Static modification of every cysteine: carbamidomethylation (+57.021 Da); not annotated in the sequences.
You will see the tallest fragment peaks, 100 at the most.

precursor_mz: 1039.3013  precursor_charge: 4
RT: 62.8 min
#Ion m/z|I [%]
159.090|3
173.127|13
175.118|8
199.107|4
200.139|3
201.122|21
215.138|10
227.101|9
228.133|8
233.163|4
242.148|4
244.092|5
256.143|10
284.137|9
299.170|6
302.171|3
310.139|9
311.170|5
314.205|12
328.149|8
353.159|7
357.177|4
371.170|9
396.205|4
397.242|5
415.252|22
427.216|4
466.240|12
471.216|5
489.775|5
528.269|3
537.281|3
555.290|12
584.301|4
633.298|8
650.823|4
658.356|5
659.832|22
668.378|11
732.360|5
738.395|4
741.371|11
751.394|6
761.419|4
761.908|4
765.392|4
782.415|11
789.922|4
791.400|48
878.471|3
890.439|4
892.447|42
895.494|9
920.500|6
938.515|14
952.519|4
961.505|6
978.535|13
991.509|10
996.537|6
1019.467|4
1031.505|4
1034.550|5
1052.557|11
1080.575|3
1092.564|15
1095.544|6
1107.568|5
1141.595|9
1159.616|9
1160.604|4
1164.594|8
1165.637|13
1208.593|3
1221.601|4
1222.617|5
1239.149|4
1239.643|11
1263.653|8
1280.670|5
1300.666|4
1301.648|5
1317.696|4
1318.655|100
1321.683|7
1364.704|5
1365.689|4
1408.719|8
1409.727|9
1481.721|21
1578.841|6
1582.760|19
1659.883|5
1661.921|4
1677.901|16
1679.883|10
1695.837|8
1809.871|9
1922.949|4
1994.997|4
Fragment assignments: {"y1 +R": 175.118, "y6": 791.400, "y6++": 396.205, "y7 +T": 892.447, "y8 +V": 991.509, "y9 +T": 1092.564, "y10 +E": 1221.601, "y11 +P": 1318.655, "y11++": 659.832, "y12 +Y": 1481.721, "y12++": 741.371, "y13 +T": 1582.760, "y14 +L": 1695.837, "y15 +N": 1809.871, "y16 +L": 1922.949, "y21++": 1239.149, "b2 +TV": 201.122, "b3 +I": 314.205, "b4 +T": 415.252, "b9": 938.515, "b10 +N": 1052.557, "b11 +I": 1165.637, "b12 +D": 1280.670, "b13 +Q": 1408.719, "b15 +LG": 1578.841, "b16 +V": 1677.901, "y11-H2O": 1300.666, "y11-NH3": 1301.648, "y11-H2O++": 650.823, "y12-H2O++": 732.360, "y24-H2O++": 1364.704, "b4-H2O": 397.242, "b9-H2O": 920.500, "b10-H2O": 1034.550, "b12-NH3": 1263.653, "b16-H2O": 1659.883, "a2": 173.127, "int(TP)": 199.107, "int(IN-CO)": 200.139, "int(IT)": 215.138, "int(PE)": 227.101, "int(IN)": 228.133, "int(QL)": 242.148, "int(DQ)": 244.092, "int(PW-CO)": 256.143, "int(PW)": 284.137, "int(QLG)": 299.170, "int(TVT)": 302.171, "int(PDP)": 310.139, "int(PET)": 328.149, "int(PWS-H2O)": 353.159, "int(IDQ)": 357.177, "int(PWS)": 371.170, "int(ITPD)": 427.216, "int(NIDQ)": 471.216, "int(PWSIA)": 555.290, "W immonium": 159.090, "y21++ 13C": 1239.643, "b13 13C": 1409.727}
Best hit: TVITPDPTINIDQLGVPWSIALNLTYPETVTPYNIER, 99%
Formula: C190H297N45O59
Theoretical neutral mass: 4153.1623 Da
Error: +3.3 ppm
Matched intensity: 74%
Neutral mass: 4153.176 Da

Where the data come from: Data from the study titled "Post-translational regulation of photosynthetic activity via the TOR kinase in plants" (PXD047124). Species: Nicotiana benthamiana. Recorded for this sample: material: leaf; treatment: AZD-8055 (TOR inhibitor); dose: 10 µM. The proteins were cleaved with trypsin. Instrument = Q Exactive; fragmentation = HCD.